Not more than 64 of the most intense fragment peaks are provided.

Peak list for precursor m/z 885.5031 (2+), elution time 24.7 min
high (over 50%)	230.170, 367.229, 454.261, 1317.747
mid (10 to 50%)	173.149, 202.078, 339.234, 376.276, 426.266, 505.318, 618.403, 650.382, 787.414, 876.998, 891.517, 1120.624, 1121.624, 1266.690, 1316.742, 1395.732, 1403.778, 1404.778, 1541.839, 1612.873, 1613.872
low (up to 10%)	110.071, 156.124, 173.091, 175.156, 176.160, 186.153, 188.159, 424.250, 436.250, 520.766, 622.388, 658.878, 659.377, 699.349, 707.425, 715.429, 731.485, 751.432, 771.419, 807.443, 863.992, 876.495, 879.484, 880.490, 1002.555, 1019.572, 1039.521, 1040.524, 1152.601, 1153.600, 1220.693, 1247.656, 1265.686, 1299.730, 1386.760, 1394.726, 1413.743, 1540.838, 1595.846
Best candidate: (+229.16)-HSPVTQC(+57.02)LIEK(+229.16) 99%
PTMs: a TMT 6/10/11-plex tag on the N-terminus, carbamidomethylation on C7 and a TMT 6/10/11-plex tag on K11; Calculated mass: 1768.9911 Da; Matched intensity: 57%; Backbone bonds with an ion: 9 of 10; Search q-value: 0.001
Ions assigned: H immonium 110.071; intact tag 230.170; a(1) 339.234; b(1) 367.229; y(1) 376.276; a(2) 426.266; b(2)-H2O 436.250; b(2) 454.261; y(2) 505.318; y(3) 618.403; a(4) 622.388; b(4) 650.382; y(9)++ 658.878; y(9)++ isotope 659.377; internal-PVTQC(+57.02)L 699.349; y(4) 731.485; b(5) 751.432; precursor-H2O++ 876.495; b(6) 879.484; b(6) isotope 880.490; y(5) 891.517; y(6)-NH3 1002.555; y(6) 1019.572; b(7) 1039.521; b(7) isotope 1040.524; y(7) 1120.624; b(8) 1152.601; b(8) isotope 1153.600; b(9) 1265.686; y(9) 1316.742; y(10)-NH3 1386.760; b(10) 1394.726; y(10) 1403.778

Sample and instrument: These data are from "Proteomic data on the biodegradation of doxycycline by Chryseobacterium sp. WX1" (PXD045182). Origin (species): Chryseobacterium sp. P567. Sample details: strain: WX1; material: cells; time: 24 h; medium: doxycycline degradation medium. The proteins were cleaved with trypsin. Note that the data were acquired on Orbitrap Exploris 480 with HCD fragmentation.